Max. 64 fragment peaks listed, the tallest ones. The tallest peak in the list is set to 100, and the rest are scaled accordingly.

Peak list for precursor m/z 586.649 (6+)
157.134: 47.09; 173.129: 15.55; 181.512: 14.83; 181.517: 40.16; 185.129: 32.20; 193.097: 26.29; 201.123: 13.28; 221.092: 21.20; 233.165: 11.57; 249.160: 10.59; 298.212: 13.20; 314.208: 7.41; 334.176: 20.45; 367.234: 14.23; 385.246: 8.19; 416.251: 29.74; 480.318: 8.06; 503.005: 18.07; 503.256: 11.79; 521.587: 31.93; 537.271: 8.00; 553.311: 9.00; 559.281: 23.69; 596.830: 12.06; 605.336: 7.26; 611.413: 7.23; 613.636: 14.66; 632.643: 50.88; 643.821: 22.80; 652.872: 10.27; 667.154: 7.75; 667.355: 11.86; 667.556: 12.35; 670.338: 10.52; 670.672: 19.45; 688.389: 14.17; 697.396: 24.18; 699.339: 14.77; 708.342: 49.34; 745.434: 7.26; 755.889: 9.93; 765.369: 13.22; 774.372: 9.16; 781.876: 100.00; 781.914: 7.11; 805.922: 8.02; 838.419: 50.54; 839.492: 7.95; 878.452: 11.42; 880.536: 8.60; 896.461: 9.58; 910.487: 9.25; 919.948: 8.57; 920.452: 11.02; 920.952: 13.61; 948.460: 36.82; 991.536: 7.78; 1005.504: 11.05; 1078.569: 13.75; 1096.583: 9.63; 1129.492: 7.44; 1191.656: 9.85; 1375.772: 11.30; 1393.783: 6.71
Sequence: ALISIINPHAVYTILGYLFEC[Carbamidomethyl]MDAKKHPATK
Chance of being right: 99%
Lower-ranked matches: none found
Mods: carbamidomethylation on C21 | Share of listed intensity explained: 71% | Bonds covered: 15 of 30 | From protein: Elongation factor 3 (CHLRE_04g222700v5, A8ISZ1) | Organism: Chlamydomonas reinhardtii | Neutral mass: 3513.850 Da
What each peak is:
157.134: 47.09 a2; 173.129: 15.55 int(IS-CO); 181.512: 14.83 ?; 181.517: 40.16 ?; 185.129: 32.20 b2; 193.097: 26.29 int(GY-CO); 201.123: 13.28 int(IS); 221.092: 21.20 int(GY); 233.165: 11.57 ?; 249.160: 10.59 ?; 298.212: 13.20 b3; 314.208: 7.41 int(LIS); 334.176: 20.45 int(AVY); 367.234: 14.23 b4-H2O; 385.246: 8.19 b4; 416.251: 29.74 y4; 480.318: 8.06 b5-H2O; 503.005: 18.07 ?; 503.256: 11.79 ?; 521.587: 31.93 y13+++; 537.271: 8.00 ?; 553.311: 9.00 y5; 559.281: 23.69 y14+++; 596.830: 12.06 ?; 605.336: 7.26 ?; 611.413: 7.23 b6; 613.636: 14.66 y15+++; 632.643: 50.88 y16+++; 643.821: 22.80 y11++; 652.872: 10.27 ?; 667.154: 7.75 ?; 667.355: 11.86 ?; 667.556: 12.35 ?; 670.338: 10.52 y17+++; 670.672: 19.45 y17+++ isotope; 688.389: 14.17 b13-H2O++; 697.396: 24.18 b13++; 699.339: 14.77 y12-H2O++; 708.342: 49.34 y12++; 745.434: 7.26 ?; 755.889: 9.93 ?; 765.369: 13.22 ?; 774.372: 9.16 ?; 781.876: 100.00 y13++; 781.914: 7.11 ?; 805.922: 8.02 ?; 838.419: 50.54 y14++; 839.492: 7.95 ?; 878.452: 11.42 ?; 880.536: 8.60 y8; 896.461: 9.58 ?; 910.487: 9.25 ?; 919.948: 8.57 y15++; 920.452: 11.02 y15++ isotope; 920.952: 13.61 y15++ 2nd isotope; 948.460: 36.82 y16++; 991.536: 7.78 ?; 1005.504: 11.05 ?; 1078.569: 13.75 ?; 1096.583: 9.63 ?; 1129.492: 7.44 ?; 1191.656: 9.85 ?; 1375.772: 11.30 b13-H2O; 1393.783: 6.71 b13

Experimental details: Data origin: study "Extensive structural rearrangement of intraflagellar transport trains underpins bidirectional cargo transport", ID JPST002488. The origin of the sample is Chlamydomonas reinhardtii. The proteins were cleaved with trypsin. Run on Orbitrap Eclipse.